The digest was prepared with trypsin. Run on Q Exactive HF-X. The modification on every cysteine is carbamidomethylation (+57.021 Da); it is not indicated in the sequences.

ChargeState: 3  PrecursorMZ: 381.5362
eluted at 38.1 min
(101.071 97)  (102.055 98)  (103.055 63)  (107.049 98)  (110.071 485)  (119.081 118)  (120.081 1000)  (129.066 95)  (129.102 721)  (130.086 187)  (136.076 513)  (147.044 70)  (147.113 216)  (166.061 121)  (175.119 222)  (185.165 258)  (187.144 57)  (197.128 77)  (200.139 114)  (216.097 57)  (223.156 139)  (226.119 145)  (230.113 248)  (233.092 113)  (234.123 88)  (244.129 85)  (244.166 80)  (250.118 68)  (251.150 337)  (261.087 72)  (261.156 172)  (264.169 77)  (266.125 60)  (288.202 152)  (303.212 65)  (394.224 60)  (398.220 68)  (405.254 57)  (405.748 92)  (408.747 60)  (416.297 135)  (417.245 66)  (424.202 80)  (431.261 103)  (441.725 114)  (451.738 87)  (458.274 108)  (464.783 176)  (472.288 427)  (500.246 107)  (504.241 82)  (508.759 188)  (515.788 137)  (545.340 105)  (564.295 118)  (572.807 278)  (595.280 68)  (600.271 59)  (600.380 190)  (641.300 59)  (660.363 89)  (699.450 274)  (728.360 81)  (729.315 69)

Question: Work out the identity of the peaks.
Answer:
ion	m/z
y1 +K	147.113
y4 +GLN	431.261
b2 +FL	261.156
b3 +H	398.220
b8++	441.725
y1-H2O	129.102
y1-NH3	130.086
y2-NH3	244.129
y7-NH3	728.360
imm Q	101.071
imm E	102.055
imm H	110.071
imm F	120.081

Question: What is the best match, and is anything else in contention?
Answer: FLHQGEGLNK
Probability: 99%

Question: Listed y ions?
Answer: y1 and y4.